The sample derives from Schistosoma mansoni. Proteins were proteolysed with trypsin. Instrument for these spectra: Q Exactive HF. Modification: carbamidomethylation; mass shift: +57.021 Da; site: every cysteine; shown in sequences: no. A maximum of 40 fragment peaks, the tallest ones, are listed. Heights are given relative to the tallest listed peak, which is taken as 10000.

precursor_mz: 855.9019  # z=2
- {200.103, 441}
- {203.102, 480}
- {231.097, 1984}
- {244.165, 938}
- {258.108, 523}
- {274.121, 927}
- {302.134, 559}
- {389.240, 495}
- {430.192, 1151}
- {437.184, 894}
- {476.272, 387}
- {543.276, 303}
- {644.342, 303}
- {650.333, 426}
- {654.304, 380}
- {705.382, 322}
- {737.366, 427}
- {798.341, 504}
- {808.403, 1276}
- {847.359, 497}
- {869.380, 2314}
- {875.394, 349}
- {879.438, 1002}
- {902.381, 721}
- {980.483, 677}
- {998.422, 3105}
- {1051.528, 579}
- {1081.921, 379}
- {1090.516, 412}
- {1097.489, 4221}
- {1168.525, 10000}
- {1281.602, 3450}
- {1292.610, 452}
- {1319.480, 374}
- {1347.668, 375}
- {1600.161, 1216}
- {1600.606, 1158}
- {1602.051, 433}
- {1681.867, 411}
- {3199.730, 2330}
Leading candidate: TEAQIAVEAFEEMSR
Probability correct: 99%
Molecular formula: C72H115N19O27S
Calculated mass: 1709.7931 Da
Error: -2.2 ppm
Explained intensity: 60%
Cleavages seen: 8 of 14
Species: Schistosoma mansoni
Neutral mass: 1709.789 Da
Residues whose order the peaks leave open: T1-E2, F10-R15
Peak assignments: 1168.525 y10, 1097.489 y9, 1281.602 y11, 998.422 y8, 869.380 y7, 231.097 b2, 430.192 b4, 302.134 b3, 798.341 y6, 203.102 a2, 200.103 AQ internal, 543.276 b5
Looks chimeric with: LCYVALDFEQEM(+15.99)ATAASSSSLEK (3+), giving 274.121 b2, 389.240 y3, 437.184 b3, 476.272 y4, 650.333 y6, 737.366 y7, 808.403 y8, 879.438 y9, 980.483 y10, 1051.528 y11